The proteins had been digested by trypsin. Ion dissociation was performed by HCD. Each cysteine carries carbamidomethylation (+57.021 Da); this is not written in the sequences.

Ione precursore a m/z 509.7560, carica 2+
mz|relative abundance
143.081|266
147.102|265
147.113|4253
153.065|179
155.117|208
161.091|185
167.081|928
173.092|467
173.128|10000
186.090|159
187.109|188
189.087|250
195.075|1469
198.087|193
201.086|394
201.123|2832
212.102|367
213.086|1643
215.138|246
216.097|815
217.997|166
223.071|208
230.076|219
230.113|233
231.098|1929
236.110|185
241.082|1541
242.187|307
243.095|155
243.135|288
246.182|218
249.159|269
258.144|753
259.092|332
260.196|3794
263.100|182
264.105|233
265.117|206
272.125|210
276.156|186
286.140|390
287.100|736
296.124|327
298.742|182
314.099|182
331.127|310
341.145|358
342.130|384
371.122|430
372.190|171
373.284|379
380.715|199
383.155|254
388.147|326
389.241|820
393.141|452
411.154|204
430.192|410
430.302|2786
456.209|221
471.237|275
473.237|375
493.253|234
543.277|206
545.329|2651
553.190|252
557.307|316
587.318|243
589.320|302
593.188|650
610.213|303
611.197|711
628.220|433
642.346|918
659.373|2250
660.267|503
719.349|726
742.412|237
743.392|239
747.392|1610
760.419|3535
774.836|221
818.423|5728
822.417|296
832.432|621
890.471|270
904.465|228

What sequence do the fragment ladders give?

A precursor at m/z 509.7560 with charge 2+ means a neutral mass of 1017.497 Da.

y ions: C-terminus first, starting mass water plus a proton (19.018):
y1 147.113: +128.095 = K
y2 260.196: +113.083 = L/I
y3 373.284: +113.088 = L/I
y4 430.302: +57.018 = G
y5 545.329: +115.027 = D
y6 659.373: +114.044 = N
y7 760.419: +101.046 = T
Mass difference, last y ion to MH+: 258.09 = a gap consistent with E + E

Result: <gap 258.09>TNDGLLK, incomplete where a mass is shown. L = Leu or Ile.

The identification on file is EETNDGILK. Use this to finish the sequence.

EE accounts for the 258.09 gap (calc. 258.085).
Total: 1017.498 Da calculated, 1017.497 Da from the precursor.

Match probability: 0.99
Annotated peaks: 147.113 y1, 231.098 a2, 241.082 b2-H2O, 242.187 y2-H2O, 259.092 b2, 260.196 y2, 286.140 internal DGI, 287.100 internal NDG, 331.127 internal TND, 342.130 b3-H2O, 373.284 y3, 380.715 y7++, 388.147 internal TNDG, 430.302 y4, 545.329 y5, 628.220 b6-H2O, 642.346 y6-NH3, 659.373 y6, 742.412 y7-H2O, 743.392 y7-NH3, 760.419 y7
Probably mixed in: TVASAAELEK [z=2] - 201.123 b2, 276.156 y2, 389.241 y3, 589.320 y5, 747.392 y7, 818.423 y8